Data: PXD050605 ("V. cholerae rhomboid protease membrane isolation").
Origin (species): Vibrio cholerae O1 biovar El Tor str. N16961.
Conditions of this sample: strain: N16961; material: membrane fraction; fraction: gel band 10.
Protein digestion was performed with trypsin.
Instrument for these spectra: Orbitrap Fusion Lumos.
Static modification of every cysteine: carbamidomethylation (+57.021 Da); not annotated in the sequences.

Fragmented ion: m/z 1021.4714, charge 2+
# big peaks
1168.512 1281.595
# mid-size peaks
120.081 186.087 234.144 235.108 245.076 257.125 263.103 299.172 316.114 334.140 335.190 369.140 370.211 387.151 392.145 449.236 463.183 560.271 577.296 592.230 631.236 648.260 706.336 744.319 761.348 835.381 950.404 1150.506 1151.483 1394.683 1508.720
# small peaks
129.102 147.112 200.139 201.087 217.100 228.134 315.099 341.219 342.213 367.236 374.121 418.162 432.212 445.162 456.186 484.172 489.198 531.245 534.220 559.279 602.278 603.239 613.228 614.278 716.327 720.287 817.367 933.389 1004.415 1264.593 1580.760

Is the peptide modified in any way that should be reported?
Nope.

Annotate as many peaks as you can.
147.11 [y1 +K], 234.14 [y2 +S], 335.19 [y3 +T], 449.24 [y4 +N], 577.30 [y5 +Q], 706.34 [y6 +E], 835.38 [y7 +E], 950.40 [y8 +D], 1168.51 [y10 +FA], 1281.60 [y11 +I], 1394.68 [y12 +L], 1508.72 [y13 +N], 263.10 [b2 +FD], 392.15 [b3 +E], 463.18 [b4 +A], 534.22 [b5 +A], 648.26 [b6 +N], 761.35 [b7 +L], 129.10 [y1-H2O], 432.21 [y4-NH3], 559.28 [y5-H2O], 560.27 [y5-NH3], 817.37 [y7-H2O], 933.39 [y8-NH3], 1004.42 [y9-NH3], 1150.51 [y10-H2O], 1151.48 [y10-NH3], 631.24 [b6-NH3], 744.32 [b7-NH3], 235.11 [a2], 186.09 [internal AN], 200.14 [internal NL-CO], 201.09 [internal EA], 228.13 [internal NL], 245.08 [internal DE], 257.13 [internal AAN], 299.17 [internal ANL], 316.11 [internal DEA], 334.14 [internal FAD], 341.22 [internal NLI], 369.14 [internal EEQ-H2O], 370.21 [internal AANL], 374.12 [internal DEE], 387.15 [internal EEQ], 120.08 [immonium F]

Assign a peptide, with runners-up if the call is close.
* FDEAANLIFADEEQNTSK (prob. 0.99)

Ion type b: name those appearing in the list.
b2, b3, b4, b5, b6 and b7.

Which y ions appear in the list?
y1, y2, y3, y4, y5, y6, y7, y8, y10, y11, y12 and y13.

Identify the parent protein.
Cytochrome c oxidase, subunit CcoQ (VC_1440, Q9KS21), residues 34 to 51.

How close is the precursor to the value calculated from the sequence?
Using the theoretical m/z of 1021.4711, one obtains an error of +0.3 ppm.